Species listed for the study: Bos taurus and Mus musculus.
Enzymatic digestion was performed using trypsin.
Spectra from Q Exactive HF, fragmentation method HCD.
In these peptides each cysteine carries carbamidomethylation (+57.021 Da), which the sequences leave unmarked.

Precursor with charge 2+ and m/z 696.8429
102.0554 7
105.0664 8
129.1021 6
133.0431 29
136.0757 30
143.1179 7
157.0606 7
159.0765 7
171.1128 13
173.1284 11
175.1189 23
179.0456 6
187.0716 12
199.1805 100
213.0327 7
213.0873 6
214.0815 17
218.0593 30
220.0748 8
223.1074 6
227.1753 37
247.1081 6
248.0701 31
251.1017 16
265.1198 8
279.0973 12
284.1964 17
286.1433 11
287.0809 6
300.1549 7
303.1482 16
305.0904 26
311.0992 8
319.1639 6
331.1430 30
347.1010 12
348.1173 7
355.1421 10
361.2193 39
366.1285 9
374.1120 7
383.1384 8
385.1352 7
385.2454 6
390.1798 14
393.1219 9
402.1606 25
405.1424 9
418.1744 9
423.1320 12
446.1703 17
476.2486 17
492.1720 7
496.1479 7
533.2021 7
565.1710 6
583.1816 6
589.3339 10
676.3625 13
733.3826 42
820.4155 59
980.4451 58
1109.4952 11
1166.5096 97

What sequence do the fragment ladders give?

Charge 2+ and m/z 696.8429 put the neutral mass of the precursor at 1391.671 Da.

y series read C-terminus first; origin at water plus a proton (19.018):
y1 175.1189: +156.1011 = R
y3 361.2193: +186.1004 = a gap consistent with S + V
y4 476.2486: +115.0293 = D
y5 589.3339: +113.0853 = L/I
y6 676.3625: +87.0286 = S
y7 733.3826: +57.0201 = G
y8 820.4155: +87.0329 = S
y9 980.4451: +160.0296 = C(+57.02)
y10 1109.4952: +129.0501 = E
y11 1166.5096: +57.0144 = G
How far from the last y ion to MH+? 226.17 = a mass that would fit L/I + L/I

b ladder, read from the N-terminal end, beginning with a proton (1.007):
b2 227.1753: +226.1680 = a mass that would fit L/I + L/I
b3 284.1964: +57.0211 = G

Sequence with mass gaps: (226.1680 Da)GECSGSLD(186.1004 Da)R. Any L could be I.

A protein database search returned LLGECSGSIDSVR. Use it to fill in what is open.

226.1680: LL, 226.168 by calculation
186.1004: SV, 186.100 by calculation
The whole peptide comes to 1391.671 Da, against 1391.671 measured.

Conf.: 0.99
Peak identities:
mz,ion
102.0554,E immonium
133.0431,C(cam) immonium
143.1179,int LG-CO
159.0765,int GE-CO
171.1128,int LG
175.1189,y1
187.0716,int GE
199.1805,a2
220.0748,int CS-CO
227.1753,b2
248.0701,int CS
284.1964,b3
287.0809,int CSG-H2O
300.1549,int LGE
305.0904,int CSG
347.1010,int GEC
361.2193,y3
476.2486,y4
589.3339,y5
676.3625,y6
733.3826,y7
820.4155,y8
980.4451,y9
1109.4952,y10
1166.5096,y11